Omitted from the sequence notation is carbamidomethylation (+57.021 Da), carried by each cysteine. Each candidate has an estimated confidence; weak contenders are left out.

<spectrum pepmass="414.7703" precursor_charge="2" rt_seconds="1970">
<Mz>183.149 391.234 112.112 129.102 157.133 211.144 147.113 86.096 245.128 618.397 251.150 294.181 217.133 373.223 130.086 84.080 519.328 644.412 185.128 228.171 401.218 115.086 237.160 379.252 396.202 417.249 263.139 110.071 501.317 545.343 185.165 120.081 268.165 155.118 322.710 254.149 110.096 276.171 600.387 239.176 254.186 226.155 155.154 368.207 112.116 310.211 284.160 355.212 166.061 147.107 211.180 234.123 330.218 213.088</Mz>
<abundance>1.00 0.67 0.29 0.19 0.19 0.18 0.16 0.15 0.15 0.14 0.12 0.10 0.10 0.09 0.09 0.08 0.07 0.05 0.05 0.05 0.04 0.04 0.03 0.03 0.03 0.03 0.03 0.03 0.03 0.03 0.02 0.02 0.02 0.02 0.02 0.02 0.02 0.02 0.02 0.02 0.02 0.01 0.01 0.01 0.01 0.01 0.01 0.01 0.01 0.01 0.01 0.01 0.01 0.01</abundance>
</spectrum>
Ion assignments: no ion series assigned
Call: unassigned

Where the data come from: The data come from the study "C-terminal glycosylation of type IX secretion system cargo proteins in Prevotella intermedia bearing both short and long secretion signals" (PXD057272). Sample origin: Prevotella intermedia ATCC 25611 = DSM 20706. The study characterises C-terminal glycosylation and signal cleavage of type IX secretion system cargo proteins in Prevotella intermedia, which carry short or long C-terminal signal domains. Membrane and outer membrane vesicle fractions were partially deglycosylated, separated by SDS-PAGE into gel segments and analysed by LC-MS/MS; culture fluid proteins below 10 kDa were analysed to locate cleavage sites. The sample: strain: ATCC 25611; medium: brain-heart infusion and tryptic soy broth with hemin, vitamin K and cysteine; time: 24 h growth. The proteins had been digested by trypsin. Data acquired on Orbitrap Fusion Lumos.